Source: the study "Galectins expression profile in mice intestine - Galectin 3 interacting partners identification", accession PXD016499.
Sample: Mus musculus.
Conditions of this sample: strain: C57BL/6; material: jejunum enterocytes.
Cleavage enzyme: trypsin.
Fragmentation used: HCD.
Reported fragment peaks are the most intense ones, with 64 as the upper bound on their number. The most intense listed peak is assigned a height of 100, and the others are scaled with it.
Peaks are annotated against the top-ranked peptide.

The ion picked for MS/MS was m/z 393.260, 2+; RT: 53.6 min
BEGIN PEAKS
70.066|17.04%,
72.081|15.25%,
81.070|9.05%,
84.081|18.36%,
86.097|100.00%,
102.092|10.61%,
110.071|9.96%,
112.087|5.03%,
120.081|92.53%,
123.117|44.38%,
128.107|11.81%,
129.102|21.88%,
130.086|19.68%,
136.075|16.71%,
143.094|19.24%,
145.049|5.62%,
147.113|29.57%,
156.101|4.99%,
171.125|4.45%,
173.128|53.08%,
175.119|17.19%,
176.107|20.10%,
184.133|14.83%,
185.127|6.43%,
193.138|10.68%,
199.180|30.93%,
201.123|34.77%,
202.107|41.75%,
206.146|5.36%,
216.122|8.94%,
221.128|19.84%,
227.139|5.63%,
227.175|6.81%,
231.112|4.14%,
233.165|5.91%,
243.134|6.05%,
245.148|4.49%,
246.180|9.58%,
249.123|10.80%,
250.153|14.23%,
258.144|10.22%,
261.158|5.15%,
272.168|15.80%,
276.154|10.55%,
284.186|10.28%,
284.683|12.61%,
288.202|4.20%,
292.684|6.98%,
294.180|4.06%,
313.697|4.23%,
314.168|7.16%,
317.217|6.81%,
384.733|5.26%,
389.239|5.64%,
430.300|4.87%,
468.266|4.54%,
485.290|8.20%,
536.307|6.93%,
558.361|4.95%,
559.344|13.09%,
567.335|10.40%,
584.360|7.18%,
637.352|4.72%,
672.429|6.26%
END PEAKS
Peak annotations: {"Imm-V": 72.081, "Imm-K-NH3": 84.081, "Imm-L/I": 86.097, "y(1)-H2O": 129.102, "y(1)-NH3": 130.086, "y(1)": 147.113, "a(2)": 199.180, "b(2)": 227.175, "y(2)": 246.180, "int. ELA": 314.168, "y(3)": 317.217, "y(4)": 430.300, "y(5)": 559.344, "y(6)": 672.429}
Candidate: IIELAVK (95%)
Modified residues: none
Chemical formula: C37H68N8O10
Explained intensity: 30%
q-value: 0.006
Observed mass: 784.505 Da